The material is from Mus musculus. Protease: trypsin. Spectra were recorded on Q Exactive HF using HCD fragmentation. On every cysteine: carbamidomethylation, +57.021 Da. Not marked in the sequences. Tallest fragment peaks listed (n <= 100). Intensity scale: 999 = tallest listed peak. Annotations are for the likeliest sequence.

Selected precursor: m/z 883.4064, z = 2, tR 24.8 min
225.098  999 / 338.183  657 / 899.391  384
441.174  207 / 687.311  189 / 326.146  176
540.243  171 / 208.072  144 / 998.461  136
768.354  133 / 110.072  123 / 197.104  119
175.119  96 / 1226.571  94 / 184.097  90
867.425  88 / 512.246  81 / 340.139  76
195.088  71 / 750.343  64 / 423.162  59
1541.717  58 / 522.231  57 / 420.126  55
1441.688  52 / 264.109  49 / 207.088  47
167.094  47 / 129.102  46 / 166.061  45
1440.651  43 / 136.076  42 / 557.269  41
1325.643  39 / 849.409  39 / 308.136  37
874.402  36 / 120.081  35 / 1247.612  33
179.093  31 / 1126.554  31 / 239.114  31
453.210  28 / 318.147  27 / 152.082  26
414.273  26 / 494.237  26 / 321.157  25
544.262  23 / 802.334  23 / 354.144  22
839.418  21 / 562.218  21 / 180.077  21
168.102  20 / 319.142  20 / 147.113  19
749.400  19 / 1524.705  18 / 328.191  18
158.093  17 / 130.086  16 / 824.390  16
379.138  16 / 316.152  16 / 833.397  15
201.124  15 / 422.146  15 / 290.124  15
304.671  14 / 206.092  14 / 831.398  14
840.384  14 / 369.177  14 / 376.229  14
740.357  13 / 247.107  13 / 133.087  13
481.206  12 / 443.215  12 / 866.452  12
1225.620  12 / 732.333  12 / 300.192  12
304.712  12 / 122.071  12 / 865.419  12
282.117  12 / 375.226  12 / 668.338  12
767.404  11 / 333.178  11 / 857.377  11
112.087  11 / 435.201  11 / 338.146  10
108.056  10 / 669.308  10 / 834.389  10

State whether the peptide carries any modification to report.
Yes, record succinylation on K6.

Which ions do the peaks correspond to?
110.072 imm. H | 112.087 imm. R-NH3 | 120.081 imm. F | 136.076 imm. Y | 158.093 y1-NH3 | 175.119 y1 | 197.104 a2 | 207.088 b2-H2O | 225.098 b2 | 239.114 internal HT | 308.136 b3-H2O | 316.152 internal TDV | 321.157 y2-NH3 | 326.146 b3 | 338.183 y2 | 354.144 internal HTD | 423.162 b4-H2O | 435.201 y3-H2O | 441.174 b4 | 443.215 internal DVK[+100.0160] | 453.210 y3 | 512.246 a5 | 522.231 b5-H2O | 540.243 b5 | 544.262 internal TDVK[+100.0160] | 562.218 internal PDFSD | 687.311 y5 | 740.357 a6 | 750.343 b6-H2O | 768.354 b6 | 802.334 y6 | 849.409 b7-H2O | 867.425 b7 | 874.402 parent-H2O++ | 899.391 y7 | 998.461 y8 | 1226.571 b10 | 1325.643 y10 | 1541.717 y12

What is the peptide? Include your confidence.
* SHTDVK[+100.0160]VPDFSDYR, probability 90%

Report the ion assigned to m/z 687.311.
Ion y5 is the peak at m/z 687.311: the last 5 residues (FSDYR), charge 1+.